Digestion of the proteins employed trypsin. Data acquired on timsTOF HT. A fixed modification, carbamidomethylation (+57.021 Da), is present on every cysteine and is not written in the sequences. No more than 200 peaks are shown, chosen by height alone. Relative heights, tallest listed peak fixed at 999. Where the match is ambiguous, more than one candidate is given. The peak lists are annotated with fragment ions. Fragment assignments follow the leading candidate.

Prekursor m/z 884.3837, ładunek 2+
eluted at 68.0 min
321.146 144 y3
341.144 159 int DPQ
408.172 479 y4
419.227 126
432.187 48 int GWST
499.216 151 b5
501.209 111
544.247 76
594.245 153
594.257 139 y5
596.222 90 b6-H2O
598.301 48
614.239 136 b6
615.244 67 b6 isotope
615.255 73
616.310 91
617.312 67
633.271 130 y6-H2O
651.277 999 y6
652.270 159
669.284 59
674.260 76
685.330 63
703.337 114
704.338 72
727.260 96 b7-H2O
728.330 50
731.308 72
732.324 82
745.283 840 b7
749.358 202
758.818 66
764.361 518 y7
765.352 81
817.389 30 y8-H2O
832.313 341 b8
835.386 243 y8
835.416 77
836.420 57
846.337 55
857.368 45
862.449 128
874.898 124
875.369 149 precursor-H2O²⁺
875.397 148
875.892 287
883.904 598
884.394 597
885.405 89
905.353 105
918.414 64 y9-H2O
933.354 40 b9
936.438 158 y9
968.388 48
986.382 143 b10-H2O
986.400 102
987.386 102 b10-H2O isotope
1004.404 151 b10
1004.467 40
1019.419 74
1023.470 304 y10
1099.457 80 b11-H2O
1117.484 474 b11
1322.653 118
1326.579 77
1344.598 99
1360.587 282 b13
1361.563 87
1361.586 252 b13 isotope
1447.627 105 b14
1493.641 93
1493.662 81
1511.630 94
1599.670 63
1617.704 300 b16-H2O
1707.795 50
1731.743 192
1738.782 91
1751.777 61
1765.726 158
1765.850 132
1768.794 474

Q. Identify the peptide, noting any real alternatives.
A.
1. SADPQDMSTALGWSTSN, 0.99

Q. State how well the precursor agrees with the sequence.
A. The calculated m/z equals 884.3781; accordingly, the error equals +6.3 ppm.

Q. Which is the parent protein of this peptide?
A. Uncharacterized protein (A0A6M4B9K2, Pseudomonas phage), residues 158 to 174.

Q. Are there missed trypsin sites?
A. Missed sites: 0.